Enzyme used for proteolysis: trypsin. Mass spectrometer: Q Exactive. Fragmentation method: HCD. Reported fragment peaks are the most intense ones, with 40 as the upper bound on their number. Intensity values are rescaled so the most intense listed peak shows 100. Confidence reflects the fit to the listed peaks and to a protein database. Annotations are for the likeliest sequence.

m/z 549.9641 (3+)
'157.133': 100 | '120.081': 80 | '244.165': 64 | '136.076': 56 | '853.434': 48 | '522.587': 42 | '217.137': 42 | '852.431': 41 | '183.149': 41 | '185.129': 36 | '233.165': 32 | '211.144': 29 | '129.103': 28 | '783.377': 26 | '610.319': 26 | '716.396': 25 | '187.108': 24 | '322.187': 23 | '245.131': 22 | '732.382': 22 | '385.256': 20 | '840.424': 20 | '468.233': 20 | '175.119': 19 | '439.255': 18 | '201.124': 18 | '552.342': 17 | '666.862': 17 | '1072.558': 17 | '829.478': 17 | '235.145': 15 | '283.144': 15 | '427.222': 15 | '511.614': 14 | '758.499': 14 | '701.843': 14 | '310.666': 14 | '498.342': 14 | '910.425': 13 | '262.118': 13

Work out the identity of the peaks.
  120.081 immonium F
  129.103 y(1)-H2O+
  157.133 a(2)+
  185.129 b(2)+
  244.165 y(2)+
  610.319 y(10)++
  666.862 y(11)++
  716.396 y(6)+
  732.382 y(12)++
  829.478 y(7)+
  1072.558 y(9)+

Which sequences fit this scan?
AIMLFNELSEQKPK (0.99)

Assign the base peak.
At m/z 157.133: a(2)+, corresponding to the first 2 residues (AI), charge 1+, minus CO.